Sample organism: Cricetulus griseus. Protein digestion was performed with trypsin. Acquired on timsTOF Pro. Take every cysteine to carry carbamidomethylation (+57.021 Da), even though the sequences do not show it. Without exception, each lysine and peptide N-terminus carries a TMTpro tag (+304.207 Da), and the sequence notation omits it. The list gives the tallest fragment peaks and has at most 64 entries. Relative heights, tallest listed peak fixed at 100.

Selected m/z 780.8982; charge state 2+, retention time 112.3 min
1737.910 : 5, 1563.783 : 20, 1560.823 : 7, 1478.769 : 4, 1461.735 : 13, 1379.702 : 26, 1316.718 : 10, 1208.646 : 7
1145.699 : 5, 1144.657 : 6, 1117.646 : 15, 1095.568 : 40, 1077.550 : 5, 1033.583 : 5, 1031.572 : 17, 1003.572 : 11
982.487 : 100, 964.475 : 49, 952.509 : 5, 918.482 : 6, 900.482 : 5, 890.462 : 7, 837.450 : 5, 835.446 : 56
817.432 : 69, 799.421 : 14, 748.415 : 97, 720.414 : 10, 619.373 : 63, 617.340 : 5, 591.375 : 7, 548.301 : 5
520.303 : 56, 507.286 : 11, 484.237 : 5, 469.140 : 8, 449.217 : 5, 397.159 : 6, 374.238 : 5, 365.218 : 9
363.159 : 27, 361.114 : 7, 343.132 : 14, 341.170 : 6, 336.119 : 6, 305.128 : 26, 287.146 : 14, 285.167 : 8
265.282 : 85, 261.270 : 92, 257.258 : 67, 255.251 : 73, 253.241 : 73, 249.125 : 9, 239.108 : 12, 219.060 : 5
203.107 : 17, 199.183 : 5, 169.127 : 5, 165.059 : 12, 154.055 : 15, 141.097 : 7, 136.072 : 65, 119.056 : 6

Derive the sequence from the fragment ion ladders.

In neutral form, the 2+ precursor at m/z 780.8982 has a mass of 1559.782 Da.

We read the b series from the N-terminus, starting from a proton (1.007):
b2 520.303: +519.296 = a gap that fits N + T, or Q + S, after taking off the terminal +304.21 (order open)
b3 619.373: +99.070 = V
b4 748.415: +129.042 = E
b5 835.446: +87.031 = S
b6 982.487: +147.041 = M(+15.99)
b7 1095.568: +113.081 = L/I
b8 1208.646: +113.078 = L/I
b10 1379.702: +171.056 = a gap that fits G + N (order open)
Step from the final b ion to the whole peptide (MH+ - H2O): 163.08 = Y

So far the sequence reads (519.296 Da)VESM(+15.99)LL(171.056 Da)Y, with masses in place of the unread parts. Mass does not tell L from I, so L stands for either.

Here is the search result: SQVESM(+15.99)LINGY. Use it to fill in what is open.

(+304.21)-SQ accounts for the 519.296 gap (calc. 519.298).
NG accounts for the 171.056 gap (calc. 171.064).
The whole peptide comes to 1559.783 Da, against 1559.782 measured.

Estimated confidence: firm, 99%
Assigned peaks: 520.303 (b2), 619.373 (b3), 748.415 (b4), 835.446 (b5), 982.487 (b6), 1095.568 (b7), 1208.646 (b8), 1379.702 (b10), 336.119 (y3-NH3), 817.432 (b5-H2O), 918.482 (b6-CH4SO), 964.475 (b6-H2O), 1031.572 (b7-CH4SO), 1077.550 (b7-H2O), 1144.657 (b8-CH4SO), 591.375 (a3)